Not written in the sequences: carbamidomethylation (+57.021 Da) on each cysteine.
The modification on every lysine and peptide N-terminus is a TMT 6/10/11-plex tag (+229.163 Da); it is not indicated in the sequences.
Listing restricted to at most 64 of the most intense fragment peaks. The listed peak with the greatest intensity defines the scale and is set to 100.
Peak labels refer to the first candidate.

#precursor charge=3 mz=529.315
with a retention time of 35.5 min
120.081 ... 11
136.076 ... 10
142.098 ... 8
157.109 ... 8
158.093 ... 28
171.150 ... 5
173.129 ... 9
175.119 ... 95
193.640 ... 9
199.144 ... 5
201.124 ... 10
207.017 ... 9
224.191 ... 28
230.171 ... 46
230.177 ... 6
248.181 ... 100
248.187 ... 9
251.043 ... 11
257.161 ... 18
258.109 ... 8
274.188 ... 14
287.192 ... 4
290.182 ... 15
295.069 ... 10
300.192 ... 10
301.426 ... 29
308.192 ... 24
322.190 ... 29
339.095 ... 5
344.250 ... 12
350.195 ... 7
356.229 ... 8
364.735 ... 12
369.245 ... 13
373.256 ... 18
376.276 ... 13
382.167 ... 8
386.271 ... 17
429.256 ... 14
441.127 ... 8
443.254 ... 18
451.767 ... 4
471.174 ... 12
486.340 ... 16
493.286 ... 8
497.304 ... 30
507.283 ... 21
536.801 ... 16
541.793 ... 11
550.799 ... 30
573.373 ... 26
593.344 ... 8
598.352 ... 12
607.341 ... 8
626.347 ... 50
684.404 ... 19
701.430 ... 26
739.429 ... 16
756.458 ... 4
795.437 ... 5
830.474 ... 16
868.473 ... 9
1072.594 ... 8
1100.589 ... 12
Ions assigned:
- 175.119: y1 +R
- 274.188: y2 +V
- 373.256: y3 +V
- 486.340: y4 +L
- 573.373: y5 +S
- 287.192: y5++
- 701.430: y6 +Q
- 830.474: y7 +E
- 1072.594: y9 +EL
- 536.801: y9++
- 386.271: b1 +R
- 193.640: b1++
- 322.190: b3++ +QE
- 756.458: b4 +L
- 443.254: b5++ +E
- 507.283: b6++ +Q
- 1100.589: b7 +S
- 550.799: b7++
- 607.341: b8++ +L
- 157.109: y1-H2O
- 158.093: y1-NH3
- 257.161: y2-NH3
- 356.229: y3-NH3
- 684.404: y6-NH3
- 497.304: b2-NH3
- 626.347: b3-NH3
- 739.429: b4-NH3
- 868.473: b5-NH3
- 541.793: b7-H2O++
- 171.150: int. VV-CO
- 173.129: int. SL-CO
- 199.144: int. VV
- 201.124: int. SL
- 258.109: int. QE
- 300.192: int. SLV
- 230.171: whole tag
Best match: RQELEQSLVVR
Match probability: 0.99
Elemental formula: C65[13C]4H121N20[15N]O21
Calculated mass: 1584.9150 Da
Taxon: Mus musculus
Residues whose order the peaks leave open: none

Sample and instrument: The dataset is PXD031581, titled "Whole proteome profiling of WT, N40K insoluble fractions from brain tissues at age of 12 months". Organism(s): Mus musculus. The peptides come from proteins digested with trypsin. Instrument used: Q Exactive HF. Fragmentation used: HCD.